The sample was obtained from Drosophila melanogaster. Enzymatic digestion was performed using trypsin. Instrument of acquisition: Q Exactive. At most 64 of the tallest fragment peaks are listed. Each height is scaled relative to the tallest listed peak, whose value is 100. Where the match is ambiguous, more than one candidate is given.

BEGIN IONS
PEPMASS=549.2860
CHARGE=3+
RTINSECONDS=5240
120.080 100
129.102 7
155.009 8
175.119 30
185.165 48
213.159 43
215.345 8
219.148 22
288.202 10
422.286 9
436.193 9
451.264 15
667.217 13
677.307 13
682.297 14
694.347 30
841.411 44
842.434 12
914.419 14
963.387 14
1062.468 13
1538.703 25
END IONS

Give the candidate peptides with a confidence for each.
- VLVFMSQFNEYIR, 99%

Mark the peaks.
Imm-F at 120.080; y(1) at 175.119; a(2) at 185.165; b(2) at 213.159; y(2) at 288.202; y(3) at 451.264; y(5) at 694.347; y(6) at 841.411

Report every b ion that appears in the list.
b2.